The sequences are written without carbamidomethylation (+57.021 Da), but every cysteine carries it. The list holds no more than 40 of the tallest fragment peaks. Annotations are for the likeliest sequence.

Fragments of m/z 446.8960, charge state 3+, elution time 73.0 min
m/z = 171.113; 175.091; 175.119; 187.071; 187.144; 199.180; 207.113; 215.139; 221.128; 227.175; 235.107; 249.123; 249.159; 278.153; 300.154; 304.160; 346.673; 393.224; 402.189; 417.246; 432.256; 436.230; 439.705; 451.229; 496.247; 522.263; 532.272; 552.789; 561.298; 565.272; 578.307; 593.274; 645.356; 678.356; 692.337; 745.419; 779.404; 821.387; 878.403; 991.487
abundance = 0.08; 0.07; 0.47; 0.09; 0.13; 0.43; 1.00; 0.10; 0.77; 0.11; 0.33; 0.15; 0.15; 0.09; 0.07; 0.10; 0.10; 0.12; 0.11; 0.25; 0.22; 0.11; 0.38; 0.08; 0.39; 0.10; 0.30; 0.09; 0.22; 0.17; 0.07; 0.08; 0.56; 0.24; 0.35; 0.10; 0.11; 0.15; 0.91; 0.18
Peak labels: y_1 175.119, y_2 304.160, y_3 432.256, y_4 561.298, y_5 692.337, y_5²⁺ 346.673, y_6 821.387, y_7 878.403, y_7²⁺ 439.705, y_8 991.487, y_8²⁺ 496.247, y_9²⁺ 552.789, b_2 235.107, y_6-H2O²⁺ 402.189, a_2 207.113, internal LG 171.113, internal GE 187.071, internal LL-CO 199.180, internal LL 227.175, internal LGE 300.154
Proposed sequence: AYLLGEMEKER
Conf.: almost certain, 99%
Modifications: none
Calculated monoisotopic mass: 1337.6649 Da
Explained intensity: 61%
Bonds covered: 9 of 10
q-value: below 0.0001
Measured neutral mass: 1337.666 Da

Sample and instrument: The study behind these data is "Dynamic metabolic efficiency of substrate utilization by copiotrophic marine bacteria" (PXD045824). Species in the dataset: Alteromonas macleodii and Ruegeria pomeroyi DSS-3. Conditions of this sample: strain: DSS-3; material: cells; medium: glucose + acetate. The proteins had been digested by trypsin. The instrument was Orbitrap Fusion.